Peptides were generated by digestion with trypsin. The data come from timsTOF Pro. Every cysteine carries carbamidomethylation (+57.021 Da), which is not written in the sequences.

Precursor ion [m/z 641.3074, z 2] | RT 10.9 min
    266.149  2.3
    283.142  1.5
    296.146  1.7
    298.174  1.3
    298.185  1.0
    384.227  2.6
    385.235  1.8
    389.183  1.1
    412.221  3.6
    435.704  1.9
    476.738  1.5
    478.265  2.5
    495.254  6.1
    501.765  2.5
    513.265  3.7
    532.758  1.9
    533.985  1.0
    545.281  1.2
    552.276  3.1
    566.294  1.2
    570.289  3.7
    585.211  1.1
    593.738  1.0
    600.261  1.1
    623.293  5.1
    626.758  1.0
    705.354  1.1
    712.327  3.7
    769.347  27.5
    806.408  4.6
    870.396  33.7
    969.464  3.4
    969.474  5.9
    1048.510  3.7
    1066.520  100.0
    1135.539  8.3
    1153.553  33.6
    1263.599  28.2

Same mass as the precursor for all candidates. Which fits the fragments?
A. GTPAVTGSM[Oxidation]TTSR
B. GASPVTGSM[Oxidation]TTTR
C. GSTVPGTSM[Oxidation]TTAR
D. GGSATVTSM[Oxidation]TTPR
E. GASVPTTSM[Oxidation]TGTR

B fits best. Looking at matched b and y ions, we get 0 for A, 11 for B, 0 for C, 0 for D and 7 for E.

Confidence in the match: 0.99
Assigned peaks:
mz,ion
478.265,y4
712.327,y6
769.347,y7
870.396,y8
435.704,y8^2
969.464,y9
1066.520,y10
1153.553,y11
412.221,b5
513.265,b6
570.289,b7
705.354,y7-CH4SO
1048.510,y10-H2O
1135.539,y11-H2O
495.254,b6-H2O
552.276,b7-H2O
384.227,a5
298.174,int PVT